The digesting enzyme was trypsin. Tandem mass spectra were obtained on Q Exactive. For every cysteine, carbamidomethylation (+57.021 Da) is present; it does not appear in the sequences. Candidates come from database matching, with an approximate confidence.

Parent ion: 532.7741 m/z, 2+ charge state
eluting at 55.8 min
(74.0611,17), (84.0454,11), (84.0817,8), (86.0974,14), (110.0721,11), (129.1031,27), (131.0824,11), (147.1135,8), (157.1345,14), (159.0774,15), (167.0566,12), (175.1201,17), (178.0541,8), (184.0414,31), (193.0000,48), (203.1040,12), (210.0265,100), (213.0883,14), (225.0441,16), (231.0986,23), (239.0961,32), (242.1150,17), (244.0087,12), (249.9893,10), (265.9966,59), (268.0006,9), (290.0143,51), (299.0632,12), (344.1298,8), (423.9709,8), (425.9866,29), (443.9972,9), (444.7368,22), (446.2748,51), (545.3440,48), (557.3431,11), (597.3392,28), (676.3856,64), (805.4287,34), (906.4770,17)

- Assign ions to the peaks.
  y(1) (175.1201) | y(4) (446.2748) | y(5) (545.3440) | y(6) (676.3856) | y(7) (805.4287) | y(8) (906.4770) | b(2) (159.0774) | y(8)-H2O++ (444.7368) | b(3)-H2O (242.1150) | a(2) (131.0824) | imm T (74.0611) | imm E-H2O (84.0454) | imm L/I (86.0974)

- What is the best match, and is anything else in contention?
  {"ASTEMVSALR": "secure"}

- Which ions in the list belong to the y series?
  y1, y4, y5, y6, y7 and y8.